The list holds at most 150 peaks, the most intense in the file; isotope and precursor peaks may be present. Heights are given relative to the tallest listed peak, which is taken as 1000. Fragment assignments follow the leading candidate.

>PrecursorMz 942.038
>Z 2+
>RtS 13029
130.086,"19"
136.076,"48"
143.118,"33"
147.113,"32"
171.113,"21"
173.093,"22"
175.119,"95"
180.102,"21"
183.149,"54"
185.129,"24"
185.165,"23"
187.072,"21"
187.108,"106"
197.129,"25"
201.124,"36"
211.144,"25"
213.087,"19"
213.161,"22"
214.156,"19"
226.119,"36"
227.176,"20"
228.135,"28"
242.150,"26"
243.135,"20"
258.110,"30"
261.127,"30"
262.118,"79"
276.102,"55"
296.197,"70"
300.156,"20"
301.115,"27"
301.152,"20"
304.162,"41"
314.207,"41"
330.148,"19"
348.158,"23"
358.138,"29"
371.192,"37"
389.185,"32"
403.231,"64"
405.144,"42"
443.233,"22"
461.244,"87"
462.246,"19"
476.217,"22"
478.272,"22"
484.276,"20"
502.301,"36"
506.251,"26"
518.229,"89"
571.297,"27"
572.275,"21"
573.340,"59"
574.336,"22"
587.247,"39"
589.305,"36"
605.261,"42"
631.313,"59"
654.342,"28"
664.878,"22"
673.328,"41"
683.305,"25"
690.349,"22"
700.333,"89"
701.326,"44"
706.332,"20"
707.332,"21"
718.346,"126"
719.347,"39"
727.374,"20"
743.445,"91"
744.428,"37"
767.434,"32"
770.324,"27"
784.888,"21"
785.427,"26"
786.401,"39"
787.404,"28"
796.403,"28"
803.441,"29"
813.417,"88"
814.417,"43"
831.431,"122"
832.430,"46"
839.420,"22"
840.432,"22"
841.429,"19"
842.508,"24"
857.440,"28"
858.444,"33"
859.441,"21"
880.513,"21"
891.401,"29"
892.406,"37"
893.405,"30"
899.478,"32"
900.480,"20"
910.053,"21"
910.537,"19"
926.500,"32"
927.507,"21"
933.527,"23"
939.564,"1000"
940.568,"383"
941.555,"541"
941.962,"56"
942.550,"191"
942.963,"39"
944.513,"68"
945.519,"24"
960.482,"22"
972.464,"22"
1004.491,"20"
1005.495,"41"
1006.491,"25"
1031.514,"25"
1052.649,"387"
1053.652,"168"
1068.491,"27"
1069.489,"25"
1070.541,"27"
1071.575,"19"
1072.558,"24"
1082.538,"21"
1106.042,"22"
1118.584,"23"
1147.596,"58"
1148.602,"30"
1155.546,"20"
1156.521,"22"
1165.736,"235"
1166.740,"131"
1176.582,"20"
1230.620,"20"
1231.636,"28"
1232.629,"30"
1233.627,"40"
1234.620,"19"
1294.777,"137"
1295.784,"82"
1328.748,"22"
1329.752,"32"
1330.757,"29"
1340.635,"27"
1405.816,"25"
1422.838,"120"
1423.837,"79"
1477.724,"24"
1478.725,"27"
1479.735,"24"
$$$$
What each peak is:
175.119 → y_1 +R
304.162 → y_2 +E
403.231 → y_3 +V
502.301 → y_4 +V
573.340 → y_5 +A
743.445 → y_7 +GL
842.508 → y_8 +V
939.564 → y_9 +P
1052.649 → y_10 +L
1165.736 → y_11 +I
1294.777 → y_12 +E
1422.838 → y_13 +Q
201.124 → b_2 +LS
314.207 → b_3 +L
461.244 → b_4 +M(ox)
589.305 → b_5 +Q
718.346 → b_6 +E
831.431 → b_7 +I
944.513 → b_8 +L
1405.816 → y_13-NH3
296.197 → b_3-H2O
443.233 → b_4-H2O
571.297 → b_5-H2O
572.275 → b_5-NH3
654.342 → b_6-CH4SO
700.333 → b_6-H2O
701.326 → b_6-NH3
767.434 → b_7-CH4SO
813.417 → b_7-H2O
880.513 → b_8-CH4SO
926.500 → b_8-H2O
690.349 → a_6
933.527 → precursor-NH3++
143.118 → internal-GL-CO
171.113 → internal-GL
183.149 → internal-LP-CO
185.129 → internal-LA
197.129 → internal-PV
211.144 → internal-LP
227.176 → internal-IL
242.150 → internal-GLA
243.135 → internal-EI
258.110 → internal-QE
261.127 → internal-LM(ox)
276.102 → internal-M(ox)Q
330.148 → internal-SLM(ox)-H2O
348.158 → internal-SLM(ox)
371.192 → internal-QEI
389.185 → internal-LM(ox)Q
405.144 → internal-M(ox)QE
476.217 → internal-SLM(ox)Q
484.276 → internal-QEIL
518.229 → internal-LM(ox)QE
462.246 → b_4 13C
719.347 → b_6 13C
814.417 → b_7-H2O 13C
832.430 → b_7 13C
927.507 → b_8-H2O 13C
940.568 → y_9 13C
945.519 → b_8 13C
1053.652 → y_10 13C
1166.740 → y_11 13C
1295.784 → y_12 13C
1423.837 → y_13 13C
Peptide: LSLM(ox)QEILPVGLAVVER
Probability: 99%
Mods: oxidation on M4 | Elemental formula: C84H147N21O25S | Intensity explained: 61% | Cleavages seen: 14 of 16 | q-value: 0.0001

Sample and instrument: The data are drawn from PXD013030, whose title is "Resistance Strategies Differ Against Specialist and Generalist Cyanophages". Conditions of this sample: organism: Synechococcus; treatment: cyanophage infection. The peptides come from proteins digested with trypsin. Data were collected with HCD fragmentation on Q Exactive.